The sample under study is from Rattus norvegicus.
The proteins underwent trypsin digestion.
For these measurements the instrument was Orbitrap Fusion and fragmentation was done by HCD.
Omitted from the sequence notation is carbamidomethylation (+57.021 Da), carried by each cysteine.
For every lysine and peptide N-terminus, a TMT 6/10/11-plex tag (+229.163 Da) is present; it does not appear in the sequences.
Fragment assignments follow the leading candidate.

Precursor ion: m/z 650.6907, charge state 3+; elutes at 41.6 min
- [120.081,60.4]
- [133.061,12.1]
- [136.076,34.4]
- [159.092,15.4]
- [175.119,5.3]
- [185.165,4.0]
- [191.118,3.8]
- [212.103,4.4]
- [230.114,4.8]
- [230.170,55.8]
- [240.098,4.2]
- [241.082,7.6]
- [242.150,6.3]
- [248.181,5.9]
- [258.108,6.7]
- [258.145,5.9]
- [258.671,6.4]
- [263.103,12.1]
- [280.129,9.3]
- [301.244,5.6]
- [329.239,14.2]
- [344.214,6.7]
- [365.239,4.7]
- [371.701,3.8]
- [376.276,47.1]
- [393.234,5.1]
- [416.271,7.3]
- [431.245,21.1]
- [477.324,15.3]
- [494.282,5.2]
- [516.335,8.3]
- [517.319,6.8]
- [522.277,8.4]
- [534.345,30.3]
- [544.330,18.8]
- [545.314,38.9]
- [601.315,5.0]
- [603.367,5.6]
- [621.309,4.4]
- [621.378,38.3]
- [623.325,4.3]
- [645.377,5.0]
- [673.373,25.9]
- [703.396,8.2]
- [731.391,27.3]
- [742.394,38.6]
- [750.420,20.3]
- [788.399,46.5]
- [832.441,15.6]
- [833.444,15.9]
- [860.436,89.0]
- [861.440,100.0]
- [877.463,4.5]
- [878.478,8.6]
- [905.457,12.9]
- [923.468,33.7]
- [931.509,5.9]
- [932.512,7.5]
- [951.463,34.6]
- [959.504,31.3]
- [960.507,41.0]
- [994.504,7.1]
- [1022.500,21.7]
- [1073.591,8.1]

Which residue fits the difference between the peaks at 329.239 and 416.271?
The residue matching the gap of 87.032 is serine (S), residue mass 87.032.

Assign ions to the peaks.
y1 at 376.276 | y2 at 477.324 | y3 at 534.345 | y4 at 621.378 | y5 at 750.420 | y6 at 878.478 | b1 at 329.239 | b2 at 416.271 | b3 at 545.314 | b4 at 731.391 | b5 at 860.436 | b6 at 959.504 | y3-H2O at 516.335 | y3-H2O²⁺ at 258.671 | y4-H2O at 603.367 | a1 at 301.244 | a3 at 517.319 | a4 at 703.396 | a5 at 832.441 | a6 at 931.509 | internal-QE-CO at 230.114 | internal-QE-H2O at 240.098 | internal-IQ at 242.150 | internal-QE at 258.108 | Imm-W at 159.092 | cleaved tag at 230.170 | a5 13C at 833.444

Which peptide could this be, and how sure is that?
1. VSEWEVIQESGTK, 99%

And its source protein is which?
Ubiquitin carboxyl-terminal hydrolase (Usp13, A0ABK0M4U5), residues 312 to 324.

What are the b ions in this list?
b1, b2, b3, b4, b5 and b6.